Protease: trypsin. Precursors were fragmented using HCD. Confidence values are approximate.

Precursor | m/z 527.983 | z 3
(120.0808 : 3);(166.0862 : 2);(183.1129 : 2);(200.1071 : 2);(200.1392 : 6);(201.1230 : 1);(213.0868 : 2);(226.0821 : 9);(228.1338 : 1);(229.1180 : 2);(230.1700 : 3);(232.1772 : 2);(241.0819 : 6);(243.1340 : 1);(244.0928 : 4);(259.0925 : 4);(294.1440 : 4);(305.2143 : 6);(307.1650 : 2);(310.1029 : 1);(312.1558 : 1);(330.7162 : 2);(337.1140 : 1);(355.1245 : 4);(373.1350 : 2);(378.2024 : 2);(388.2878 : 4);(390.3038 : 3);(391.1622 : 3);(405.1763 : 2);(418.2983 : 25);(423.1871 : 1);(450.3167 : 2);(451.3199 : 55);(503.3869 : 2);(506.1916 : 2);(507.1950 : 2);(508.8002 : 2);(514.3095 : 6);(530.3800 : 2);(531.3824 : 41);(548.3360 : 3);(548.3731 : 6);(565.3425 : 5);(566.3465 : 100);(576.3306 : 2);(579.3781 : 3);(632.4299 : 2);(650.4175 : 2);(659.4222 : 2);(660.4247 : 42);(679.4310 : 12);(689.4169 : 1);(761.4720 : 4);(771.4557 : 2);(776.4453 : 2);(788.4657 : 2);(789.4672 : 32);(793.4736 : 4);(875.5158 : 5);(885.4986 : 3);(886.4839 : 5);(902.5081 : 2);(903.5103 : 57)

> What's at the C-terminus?
Lysine [K].

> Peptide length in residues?
Peptide length = 8 residues.

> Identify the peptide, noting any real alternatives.
[TMTpro]-LIEENIDK[TMTpro] (prob. 99%)

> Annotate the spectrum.
NI-28 internal (200.1392) | ID-28 internal (201.1230) | EN-18 internal (226.0821) | NI internal (228.1338) | ID internal (229.1180) | EE-18 internal (241.0819) | IE internal (243.1340) | EN internal (244.0928) | EE internal (259.0925) | cleaved tag (305.2143) | EEN-18 internal (355.1245) | EEN internal (373.1350) | a1 (390.3038) | b1 (418.2983) | y1 (451.3199) | a2 (503.3869) | b2 (531.3824) | y2-18 (548.3360) | y2 (566.3465) | a3 (632.4299) | b3 (660.4247) | y3 (679.4310) | a4 (761.4720) | b4-18 (771.4557) | y4-17 (776.4453) | b4 (789.4672) | y4 (793.4736) | a5 (875.5158) | b5-18 (885.4986) | b5-17 (886.4839) | b5 (903.5103)